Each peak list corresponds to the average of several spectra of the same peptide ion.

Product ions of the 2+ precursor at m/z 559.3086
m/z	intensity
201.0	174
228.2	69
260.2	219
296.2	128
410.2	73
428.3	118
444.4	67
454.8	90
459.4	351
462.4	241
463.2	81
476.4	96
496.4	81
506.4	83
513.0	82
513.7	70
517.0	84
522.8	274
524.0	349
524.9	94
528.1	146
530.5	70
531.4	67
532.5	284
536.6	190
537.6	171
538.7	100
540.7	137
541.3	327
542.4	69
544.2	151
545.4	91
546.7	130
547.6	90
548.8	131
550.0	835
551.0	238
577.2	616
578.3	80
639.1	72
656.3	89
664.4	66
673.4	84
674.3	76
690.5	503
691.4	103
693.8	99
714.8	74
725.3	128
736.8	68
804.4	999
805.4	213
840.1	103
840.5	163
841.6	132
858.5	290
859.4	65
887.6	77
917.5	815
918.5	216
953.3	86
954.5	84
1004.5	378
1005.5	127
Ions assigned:
- 260.2: y2
- 462.4: y4
- 577.2: y5
- 690.5: y6
- 804.4: y7
- 917.5: y8
- 459.4: y8++
- 1004.5: y9
- 201.0: b2
- 428.3: b4
- 541.3: b5
- 656.3: b6
- 858.5: b8
- 444.4: y4-H2O
- 296.2: b3-H2O
- 410.2: b4-H2O
- 725.3: b7-H2O
- 840.5: b8-H2O
- 550.0: p-H2O++
- 463.2: y4 iso1
- 542.4: b5 iso1
- 578.3: y5 iso1
- 691.4: y6 iso1
- 805.4: y7 iso1
- 859.4: b8 iso1
- 918.5: y8 iso1
- 1005.5: y9 iso1
What it could be: {"ISINLDSDIK": "99%"}
Formula: C48H84N12O18 | Monoisotopic mass: 1116.6027 Da | Intensity explained: 63% | Cleavages seen: 7 of 9

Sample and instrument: Sample origin: Schizosaccharomyces pombe. Dissociation method: CID. Expect fragment mass errors of up to 0.5 m/z.